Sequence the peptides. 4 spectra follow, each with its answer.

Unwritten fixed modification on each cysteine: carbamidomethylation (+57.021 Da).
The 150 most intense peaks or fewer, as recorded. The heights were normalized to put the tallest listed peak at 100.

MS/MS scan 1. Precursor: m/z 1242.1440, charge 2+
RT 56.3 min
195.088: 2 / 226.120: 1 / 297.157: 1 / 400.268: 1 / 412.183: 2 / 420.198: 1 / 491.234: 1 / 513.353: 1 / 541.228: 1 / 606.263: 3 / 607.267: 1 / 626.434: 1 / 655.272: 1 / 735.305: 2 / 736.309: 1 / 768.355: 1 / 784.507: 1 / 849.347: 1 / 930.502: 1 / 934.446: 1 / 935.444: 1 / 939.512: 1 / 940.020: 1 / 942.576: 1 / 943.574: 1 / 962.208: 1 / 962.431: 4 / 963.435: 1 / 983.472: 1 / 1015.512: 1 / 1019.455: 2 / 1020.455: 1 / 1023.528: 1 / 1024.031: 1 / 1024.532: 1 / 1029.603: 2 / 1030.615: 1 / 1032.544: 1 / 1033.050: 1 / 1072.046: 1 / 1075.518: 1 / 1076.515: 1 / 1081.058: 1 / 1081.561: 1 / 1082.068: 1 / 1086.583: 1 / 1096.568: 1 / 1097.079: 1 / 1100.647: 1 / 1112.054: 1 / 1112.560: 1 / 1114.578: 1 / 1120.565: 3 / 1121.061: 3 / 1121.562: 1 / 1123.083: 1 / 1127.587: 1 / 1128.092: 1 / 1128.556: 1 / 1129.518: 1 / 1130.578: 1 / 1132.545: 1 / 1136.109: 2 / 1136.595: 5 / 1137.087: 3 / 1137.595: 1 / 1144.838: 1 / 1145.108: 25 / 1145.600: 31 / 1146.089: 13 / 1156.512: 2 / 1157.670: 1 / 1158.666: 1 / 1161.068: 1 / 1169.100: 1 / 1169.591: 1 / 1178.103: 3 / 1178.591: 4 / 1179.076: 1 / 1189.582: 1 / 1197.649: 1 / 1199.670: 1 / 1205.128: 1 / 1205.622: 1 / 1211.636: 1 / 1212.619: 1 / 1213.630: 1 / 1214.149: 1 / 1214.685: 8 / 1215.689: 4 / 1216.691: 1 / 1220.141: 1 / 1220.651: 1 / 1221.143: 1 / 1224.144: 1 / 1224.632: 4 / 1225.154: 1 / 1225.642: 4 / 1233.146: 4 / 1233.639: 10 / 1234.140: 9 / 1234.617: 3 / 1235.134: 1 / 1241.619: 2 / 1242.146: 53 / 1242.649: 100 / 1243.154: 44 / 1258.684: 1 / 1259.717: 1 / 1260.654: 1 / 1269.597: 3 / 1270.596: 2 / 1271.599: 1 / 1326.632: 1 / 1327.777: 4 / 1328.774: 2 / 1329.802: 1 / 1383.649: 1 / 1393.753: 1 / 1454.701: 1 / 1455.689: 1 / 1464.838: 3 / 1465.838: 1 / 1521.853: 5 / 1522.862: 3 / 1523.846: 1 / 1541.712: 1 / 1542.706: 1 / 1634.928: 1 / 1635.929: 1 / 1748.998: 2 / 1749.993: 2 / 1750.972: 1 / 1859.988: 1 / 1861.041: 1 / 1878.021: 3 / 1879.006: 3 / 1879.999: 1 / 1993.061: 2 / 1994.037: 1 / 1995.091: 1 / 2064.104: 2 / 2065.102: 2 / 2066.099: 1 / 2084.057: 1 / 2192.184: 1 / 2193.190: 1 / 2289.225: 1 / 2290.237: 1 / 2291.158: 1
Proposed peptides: {"GHPQADENLGHLGGASGTGTLLRPK": 0.99}
Explained intensity: 86%; Backbone bonds with an ion: 22 of 24; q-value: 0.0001; Residues whose order the peaks leave open: G17-T18, G19-T20
Interpreted peaks: 195.088 -> b2+; 226.120 -> int(PQ); 297.157 -> int(PQA); 400.268 -> y3+; 412.183 -> int(PQAD); 420.198 -> b4+; 491.234 -> b5+; 513.353 -> y4+; 541.228 -> int(PQADE); 606.263 -> b6+; 607.267 -> b6+ isotope; 626.434 -> y5+; 655.272 -> int(PQADEN); 735.305 -> b7+; 736.309 -> b7+ isotope; 784.507 -> y7+; 849.347 -> b8+; 930.502 -> y19-H2O++; 934.446 -> a9+; 935.444 -> a9+ isotope; 939.512 -> y19++; 940.020 -> y19++ isotope; 942.576 -> y9+; 943.574 -> y9+ isotope; 962.431 -> b9+; 963.435 -> b9+ isotope; 1019.455 -> b10+; 1020.455 -> b10+ isotope; 1023.528 -> y21-H2O++; 1024.031 -> y21-H2O++ isotope; 1024.532 -> y21-H2O++ 2nd isotope; 1029.603 -> y10+; 1030.615 -> y10+ isotope; 1032.544 -> y21++; 1033.050 -> y21++ isotope; 1096.568 -> y22++; 1100.647 -> y11+; 1112.054 -> b23-NH3++; 1112.560 -> b23-NH3++ isotope; 1120.565 -> b23++; 1121.061 -> b23++ isotope; 1121.562 -> b23++ 2nd isotope; 1136.109 -> y23-H2O++; 1136.595 -> y23-NH3++; 1137.087 -> y23-NH3++ isotope; 1137.595 -> y23-NH3++ 2nd isotope; 1145.108 -> y23++; 1145.600 -> y23++ isotope; 1156.512 -> b11+; 1157.670 -> y12+; 1158.666 -> y12+ isotope; 1169.100 -> b24++; 1169.591 -> b24++ isotope; 1197.649 -> y13-NH3+; 1205.128 -> y24-NH3++; 1205.622 -> y24-NH3++ isotope; 1213.630 -> y24++; 1214.685 -> y13+; 1215.689 -> y13+ isotope; 1216.691 -> y13+ 2nd isotope; 1233.146 -> precursor-H2O++; 1233.639 -> precursor-NH3++; 1234.140 -> precursor-NH3++ isotope; 1242.146 -> precursor++; 1242.649 -> precursor++ isotope; 1243.154 -> precursor++ 2nd isotope; 1269.597 -> b12+; 1270.596 -> b12+ isotope; 1271.599 -> b12+ 2nd isotope; 1326.632 -> b13+; 1327.777 -> y14+; 1328.774 -> y14+ isotope; 1383.649 -> b14+; 1454.701 -> b15+; 1464.838 -> y15+; 1465.838 -> y15+ isotope; 1521.853 -> y16+; 1522.862 -> y16+ isotope; 1541.712 -> b16+; 1542.706 -> b16+ isotope; 1634.928 -> y17+; 1635.929 -> y17+ isotope; 1748.998 -> y18+; 1749.993 -> y18+ isotope; 1859.988 -> y19-H2O+; 1878.021 -> y19+; 1993.061 -> y20+; 2064.104 -> y21+; 2065.102 -> y21+ isotope; 2066.099 -> y21+ 2nd isotope; 2084.057 -> b22+; 2192.184 -> y22+; 2193.190 -> y22+ isotope; 2289.225 -> y23+; 2290.237 -> y23+ isotope

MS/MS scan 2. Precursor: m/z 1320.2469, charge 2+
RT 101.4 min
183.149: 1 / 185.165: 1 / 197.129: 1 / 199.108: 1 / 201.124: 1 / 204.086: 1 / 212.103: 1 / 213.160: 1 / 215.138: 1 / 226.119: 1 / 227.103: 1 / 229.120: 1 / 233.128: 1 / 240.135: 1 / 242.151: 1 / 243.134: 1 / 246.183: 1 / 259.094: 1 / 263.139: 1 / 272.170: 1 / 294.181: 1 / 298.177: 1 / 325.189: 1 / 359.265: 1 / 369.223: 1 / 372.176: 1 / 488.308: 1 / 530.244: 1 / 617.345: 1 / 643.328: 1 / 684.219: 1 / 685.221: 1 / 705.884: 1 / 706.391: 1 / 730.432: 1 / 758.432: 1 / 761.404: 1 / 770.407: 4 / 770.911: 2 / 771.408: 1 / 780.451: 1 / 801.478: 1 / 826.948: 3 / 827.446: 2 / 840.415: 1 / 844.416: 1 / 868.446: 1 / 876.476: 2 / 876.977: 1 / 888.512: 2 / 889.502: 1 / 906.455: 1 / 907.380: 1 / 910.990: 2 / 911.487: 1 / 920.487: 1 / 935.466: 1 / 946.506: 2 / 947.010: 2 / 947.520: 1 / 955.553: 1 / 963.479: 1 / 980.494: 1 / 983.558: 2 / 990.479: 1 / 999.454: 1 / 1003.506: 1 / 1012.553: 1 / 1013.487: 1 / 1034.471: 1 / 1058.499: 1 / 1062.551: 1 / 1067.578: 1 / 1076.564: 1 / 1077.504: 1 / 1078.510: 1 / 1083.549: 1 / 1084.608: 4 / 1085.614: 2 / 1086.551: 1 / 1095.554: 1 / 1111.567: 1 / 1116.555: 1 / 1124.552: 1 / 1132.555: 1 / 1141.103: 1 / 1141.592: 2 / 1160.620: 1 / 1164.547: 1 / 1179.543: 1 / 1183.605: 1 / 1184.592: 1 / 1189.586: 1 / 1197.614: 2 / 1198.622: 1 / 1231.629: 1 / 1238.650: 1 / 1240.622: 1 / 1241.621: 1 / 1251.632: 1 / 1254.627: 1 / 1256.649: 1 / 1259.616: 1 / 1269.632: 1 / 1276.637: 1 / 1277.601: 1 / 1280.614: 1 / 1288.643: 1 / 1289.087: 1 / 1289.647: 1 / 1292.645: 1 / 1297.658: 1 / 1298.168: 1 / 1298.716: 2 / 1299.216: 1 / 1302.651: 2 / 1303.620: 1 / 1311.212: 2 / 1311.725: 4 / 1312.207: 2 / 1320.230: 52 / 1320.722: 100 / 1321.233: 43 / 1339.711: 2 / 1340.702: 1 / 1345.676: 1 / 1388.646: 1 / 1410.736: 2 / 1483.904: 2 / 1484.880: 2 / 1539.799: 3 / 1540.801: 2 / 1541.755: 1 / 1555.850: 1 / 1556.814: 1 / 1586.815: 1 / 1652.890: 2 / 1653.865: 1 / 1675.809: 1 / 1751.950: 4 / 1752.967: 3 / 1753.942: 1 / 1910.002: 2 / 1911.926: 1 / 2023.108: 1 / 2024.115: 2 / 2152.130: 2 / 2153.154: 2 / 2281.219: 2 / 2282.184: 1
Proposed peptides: {"LLVRPTSSETPSAAELVSAIEELVK": 0.90}
Explained intensity: 75%; Backbone bonds with an ion: 14 of 24; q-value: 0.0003; Residues whose order the peaks leave open: L1-T6, S7-E9, P11-A13, V24-K25
Interpreted peaks: 185.165 -> int(LV-CO); 199.108 -> int(PT); 213.160 -> int(LV); 215.138 -> int(EL-CO); 243.134 -> int(EL); 246.183 -> y2+; 259.094 -> int(EE); 359.265 -> y3+; 372.176 -> int(IEE); 488.308 -> y4+; 617.345 -> y5+; 705.884 -> b14++; 706.391 -> b14++ isotope; 730.432 -> y6+; 761.404 -> b15-H2O++; 770.407 -> b15++; 770.911 -> b15++ isotope; 771.408 -> b15++ 2nd isotope; 801.478 -> y7+; 826.948 -> b16++; 827.446 -> b16++ isotope; 876.476 -> b17++; 876.977 -> b17++ isotope; 888.512 -> y8+; 910.990 -> b18-H2O++; 911.487 -> b18-H2O++ isotope; 946.506 -> b19-H2O++; 947.010 -> b19-H2O++ isotope; 947.520 -> b19-H2O++ 2nd isotope; 955.553 -> a9+; 980.494 -> y19++; 983.558 -> b9+; 1067.578 -> b10-NH3+; 1076.564 -> b21++; 1084.608 -> b10+; 1085.614 -> b10+ isotope; 1141.103 -> b22++; 1238.650 -> b24-NH3++; 1311.212 -> precursor-H2O++; 1311.725 -> precursor-NH3++; 1320.230 -> precursor++; 1320.722 -> precursor++ isotope; 1321.233 -> precursor++ 2nd isotope; 1339.711 -> b13+; 1410.736 -> b14+; 1539.799 -> b15+; 1540.801 -> b15+ isotope; 1555.850 -> y15+; 1652.890 -> b16+; 1751.950 -> b17+; 1752.967 -> b17+ isotope; 1910.002 -> b19+; 2023.108 -> b20+; 2024.115 -> b20+ isotope; 2152.130 -> b21+; 2281.219 -> b22+

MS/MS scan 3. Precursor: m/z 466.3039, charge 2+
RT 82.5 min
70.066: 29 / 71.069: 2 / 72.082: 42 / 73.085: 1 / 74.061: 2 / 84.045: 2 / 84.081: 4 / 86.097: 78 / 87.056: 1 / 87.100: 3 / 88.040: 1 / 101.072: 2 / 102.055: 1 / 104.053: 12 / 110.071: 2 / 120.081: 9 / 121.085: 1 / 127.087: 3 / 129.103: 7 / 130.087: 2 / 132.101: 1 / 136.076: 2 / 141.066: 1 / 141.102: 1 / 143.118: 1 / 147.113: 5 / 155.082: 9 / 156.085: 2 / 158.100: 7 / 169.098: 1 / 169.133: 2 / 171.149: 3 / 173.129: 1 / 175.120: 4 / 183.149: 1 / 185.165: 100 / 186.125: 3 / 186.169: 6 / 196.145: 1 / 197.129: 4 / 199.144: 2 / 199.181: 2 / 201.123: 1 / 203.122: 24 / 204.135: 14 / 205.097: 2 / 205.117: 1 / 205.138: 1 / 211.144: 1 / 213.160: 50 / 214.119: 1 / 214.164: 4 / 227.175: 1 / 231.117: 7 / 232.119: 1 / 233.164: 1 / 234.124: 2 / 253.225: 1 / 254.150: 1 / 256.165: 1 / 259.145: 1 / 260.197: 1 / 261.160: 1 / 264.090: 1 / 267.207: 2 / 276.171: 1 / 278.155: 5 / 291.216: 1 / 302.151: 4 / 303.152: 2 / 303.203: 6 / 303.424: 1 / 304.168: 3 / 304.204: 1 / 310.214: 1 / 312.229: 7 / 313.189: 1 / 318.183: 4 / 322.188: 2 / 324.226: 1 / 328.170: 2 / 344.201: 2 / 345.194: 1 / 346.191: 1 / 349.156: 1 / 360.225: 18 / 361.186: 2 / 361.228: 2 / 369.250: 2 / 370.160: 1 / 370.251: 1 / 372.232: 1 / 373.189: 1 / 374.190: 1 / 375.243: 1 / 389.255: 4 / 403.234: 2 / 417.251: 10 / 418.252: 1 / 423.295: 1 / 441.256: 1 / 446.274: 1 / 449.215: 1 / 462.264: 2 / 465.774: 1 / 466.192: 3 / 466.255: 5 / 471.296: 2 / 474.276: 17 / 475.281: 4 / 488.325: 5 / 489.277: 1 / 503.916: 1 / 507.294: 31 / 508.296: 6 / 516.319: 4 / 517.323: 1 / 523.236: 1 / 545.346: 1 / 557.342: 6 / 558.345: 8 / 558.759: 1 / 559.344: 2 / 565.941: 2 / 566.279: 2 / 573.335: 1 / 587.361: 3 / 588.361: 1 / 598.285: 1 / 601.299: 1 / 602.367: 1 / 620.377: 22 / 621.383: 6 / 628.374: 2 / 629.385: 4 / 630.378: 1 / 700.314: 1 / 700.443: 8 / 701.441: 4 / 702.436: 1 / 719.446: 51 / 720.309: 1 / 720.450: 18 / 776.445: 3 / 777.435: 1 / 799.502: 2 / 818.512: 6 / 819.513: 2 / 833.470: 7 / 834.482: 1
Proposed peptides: {"LVVLFGVGK": 0.99}
Explained intensity: 65%; Backbone bonds with an ion: 8 of 8; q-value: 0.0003; Residues whose order the peaks leave open: none
Interpreted peaks: 72.082 -> imm(V); 73.085 -> imm(V) isotope; 84.081 -> imm(K-NH3); 86.097 -> imm(L/I); 87.100 -> imm(L/I) isotope; 120.081 -> imm(F); 121.085 -> imm(F) isotope; 129.103 -> y1-H2O+; 130.087 -> y1-NH3+; 147.113 -> y1+; 171.149 -> int(VV-CO); 185.165 -> a2+; 186.125 -> y2-H2O+; 186.169 -> a2+ isotope; 199.144 -> int(VV); 204.135 -> y2+; 205.097 -> int(FG); 205.138 -> y2+ isotope; 213.160 -> b2+; 214.119 -> int(GVG); 214.164 -> b2+ isotope; 233.164 -> int(LF-CO); 254.150 -> y5++; 261.160 -> int(LF); 303.203 -> y3+; 304.168 -> int(FGV); 304.204 -> y3+ isotope; 312.229 -> b3+; 318.183 -> int(LFG); 360.225 -> y4+; 361.186 -> int(FGVG); 361.228 -> y4+ isotope; 417.251 -> int(VLFG); 418.252 -> int(VLFG) isotope; 507.294 -> y5+; 508.296 -> y5+ isotope; 620.377 -> y6+; 621.383 -> y6+ isotope; 719.446 -> y7+; 720.450 -> y7+ isotope; 818.512 -> y8+; 819.513 -> y8+ isotope

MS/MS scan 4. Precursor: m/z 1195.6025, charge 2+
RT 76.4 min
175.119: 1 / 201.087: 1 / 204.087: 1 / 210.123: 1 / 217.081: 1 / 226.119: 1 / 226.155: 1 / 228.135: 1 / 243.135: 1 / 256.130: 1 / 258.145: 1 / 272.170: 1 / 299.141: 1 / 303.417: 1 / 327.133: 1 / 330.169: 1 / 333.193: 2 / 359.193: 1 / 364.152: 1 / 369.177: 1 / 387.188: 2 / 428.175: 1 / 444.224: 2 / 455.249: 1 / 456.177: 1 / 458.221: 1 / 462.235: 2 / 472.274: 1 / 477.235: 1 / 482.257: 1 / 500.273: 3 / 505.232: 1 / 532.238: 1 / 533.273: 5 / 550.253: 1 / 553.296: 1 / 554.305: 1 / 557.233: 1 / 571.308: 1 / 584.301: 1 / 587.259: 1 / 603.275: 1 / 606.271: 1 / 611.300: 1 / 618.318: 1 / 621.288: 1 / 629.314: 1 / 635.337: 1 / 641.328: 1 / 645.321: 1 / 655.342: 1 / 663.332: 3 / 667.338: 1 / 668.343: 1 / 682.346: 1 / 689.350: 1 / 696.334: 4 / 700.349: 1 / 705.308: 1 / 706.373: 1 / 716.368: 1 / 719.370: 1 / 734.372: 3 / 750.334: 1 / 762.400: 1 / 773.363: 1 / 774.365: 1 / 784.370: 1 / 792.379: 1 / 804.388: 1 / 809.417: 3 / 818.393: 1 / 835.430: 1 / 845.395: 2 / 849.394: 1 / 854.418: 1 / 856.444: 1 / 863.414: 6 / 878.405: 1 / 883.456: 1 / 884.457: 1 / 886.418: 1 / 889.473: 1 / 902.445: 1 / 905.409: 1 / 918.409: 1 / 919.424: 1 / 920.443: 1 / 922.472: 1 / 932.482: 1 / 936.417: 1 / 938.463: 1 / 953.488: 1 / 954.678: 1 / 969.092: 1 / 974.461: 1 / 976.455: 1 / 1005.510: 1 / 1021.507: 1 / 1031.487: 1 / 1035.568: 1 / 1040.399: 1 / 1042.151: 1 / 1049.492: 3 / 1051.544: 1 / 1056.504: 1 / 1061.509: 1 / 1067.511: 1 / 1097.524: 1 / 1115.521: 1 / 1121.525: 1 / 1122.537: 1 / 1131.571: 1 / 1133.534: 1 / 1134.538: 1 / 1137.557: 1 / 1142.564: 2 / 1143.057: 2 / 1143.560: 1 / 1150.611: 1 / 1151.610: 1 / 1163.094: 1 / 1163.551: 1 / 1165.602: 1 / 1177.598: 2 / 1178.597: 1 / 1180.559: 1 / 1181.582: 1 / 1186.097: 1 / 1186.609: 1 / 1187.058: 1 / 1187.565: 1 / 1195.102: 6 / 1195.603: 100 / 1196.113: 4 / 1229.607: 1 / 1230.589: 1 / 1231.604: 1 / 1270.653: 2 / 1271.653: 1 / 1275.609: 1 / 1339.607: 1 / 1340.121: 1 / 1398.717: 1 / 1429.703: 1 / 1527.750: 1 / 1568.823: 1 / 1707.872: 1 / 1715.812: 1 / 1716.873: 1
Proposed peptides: {"SGLELYAEWKHVNEDSQEKK": 0.90}
Explained intensity: 16%; Backbone bonds with an ion: 10 of 19; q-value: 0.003; Residues whose order the peaks leave open: S1-L3, H11-N13, E14-D15, S16-K20
Interpreted peaks: 258.145 -> b3+; 359.193 -> a4+; 364.152 -> int(YAE); 369.177 -> b4-H2O+; 387.188 -> b4+; 444.224 -> int(EWK); 472.274 -> a5+; 477.235 -> int(ELYA); 482.257 -> b5-H2O+; 500.273 -> b5+; 635.337 -> a6+; 645.321 -> b6-H2O+; 663.332 -> b6+; 706.373 -> a7+; 716.368 -> b7-H2O+; 734.372 -> b7+; 845.395 -> b8-H2O+; 863.414 -> b8+; 886.418 -> b15++; 1031.487 -> b9-H2O+; 1049.492 -> b9+; 1177.598 -> b10+; 1178.597 -> b10+ isotope; 1187.058 -> precursor-NH3++; 1187.565 -> precursor-NH3++ isotope; 1527.750 -> b13+

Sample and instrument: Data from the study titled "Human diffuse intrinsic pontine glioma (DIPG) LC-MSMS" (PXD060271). The origin of the sample is Homo sapiens. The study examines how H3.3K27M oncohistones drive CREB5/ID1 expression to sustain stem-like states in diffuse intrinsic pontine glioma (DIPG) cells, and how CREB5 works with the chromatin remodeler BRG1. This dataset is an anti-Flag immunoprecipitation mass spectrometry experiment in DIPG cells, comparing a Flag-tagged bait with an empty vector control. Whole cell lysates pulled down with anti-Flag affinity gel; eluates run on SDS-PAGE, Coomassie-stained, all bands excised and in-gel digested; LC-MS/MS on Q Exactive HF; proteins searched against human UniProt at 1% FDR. Conditions of this sample: material: cells; extract: anti-Flag immunoprecipitation. The proteins underwent trypsin digestion. These are HCD spectra acquired on Q Exactive HF.